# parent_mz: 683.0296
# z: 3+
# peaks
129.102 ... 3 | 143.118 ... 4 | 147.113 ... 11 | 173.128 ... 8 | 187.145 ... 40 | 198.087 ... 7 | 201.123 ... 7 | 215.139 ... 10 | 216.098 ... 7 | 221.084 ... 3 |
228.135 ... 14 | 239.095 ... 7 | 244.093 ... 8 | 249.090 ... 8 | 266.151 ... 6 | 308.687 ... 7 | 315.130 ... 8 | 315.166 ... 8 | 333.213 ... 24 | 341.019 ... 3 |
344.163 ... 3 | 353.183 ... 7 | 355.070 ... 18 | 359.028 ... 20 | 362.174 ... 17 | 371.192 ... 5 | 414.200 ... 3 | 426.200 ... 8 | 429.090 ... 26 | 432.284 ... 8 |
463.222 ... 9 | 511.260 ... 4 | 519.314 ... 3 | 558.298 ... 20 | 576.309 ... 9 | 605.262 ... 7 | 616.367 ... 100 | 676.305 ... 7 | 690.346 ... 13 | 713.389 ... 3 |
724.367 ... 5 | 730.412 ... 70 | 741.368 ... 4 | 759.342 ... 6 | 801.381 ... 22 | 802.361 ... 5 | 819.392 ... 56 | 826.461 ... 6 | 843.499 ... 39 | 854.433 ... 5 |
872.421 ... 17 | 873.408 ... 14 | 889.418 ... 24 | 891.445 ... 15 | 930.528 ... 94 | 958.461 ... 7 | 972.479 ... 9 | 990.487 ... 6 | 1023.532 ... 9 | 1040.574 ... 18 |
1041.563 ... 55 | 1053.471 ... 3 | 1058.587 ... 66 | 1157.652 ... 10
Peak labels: 147.113 y1 +K; 333.213 y3 +SV; 432.284 y4 +V; 519.314 y5 +S; 616.367 y6 +P; 308.687 y6++; 730.412 y7 +N; 843.499 y8 +L; 930.528 y9 +S; 1058.587 y10 +Q; 1157.652 y11 +V; 215.139 b2 +TI; 362.174 b3 +M[Oxidation]; 463.222 b4 +T; 576.309 b5 +I; 690.346 b6 +N; 819.392 b7 +E; 129.102 y1-H2O; 713.389 y7-NH3; 826.461 y8-NH3; 1040.574 y10-H2O; 1041.563 y10-NH3; 344.163 b3-H2O; 558.298 b5-H2O; 801.381 b7-H2O; 802.361 b7-NH3; 872.421 b8-H2O; 873.408 b8-NH3; 972.479 b9-NH3; 187.145 a2; 173.128 SL-CO internal; 198.087 QS-H2O internal; 201.123 SL internal; 216.098 QS internal; 228.135 IN internal; 244.093 NE internal; 249.090 M[Oxidation]T internal; 315.130 NEA internal; 315.166 VQS internal; 371.192 PSVS internal; 414.200 NEAV internal
Ranked matches:
1) TIM[Oxidation]TINEAVQSLNPSVSVK | firm
Calculated monoisotopic mass: 2046.0667 Da
Mass error: +0.1 ppm
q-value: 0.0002
Residues whose order the peaks leave open: T1-I2, S17-V18

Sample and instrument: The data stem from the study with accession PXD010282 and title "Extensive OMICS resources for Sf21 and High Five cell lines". The study covers Spodoptera frugiperda and Trichoplusia ni. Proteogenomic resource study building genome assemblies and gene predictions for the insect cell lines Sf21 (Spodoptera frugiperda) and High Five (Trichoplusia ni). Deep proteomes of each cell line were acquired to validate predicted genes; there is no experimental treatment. Enzyme: trypsin. These are deconvoluted peaks, so an ion of higher charge, the precursor included, can appear at its 1+ m/z.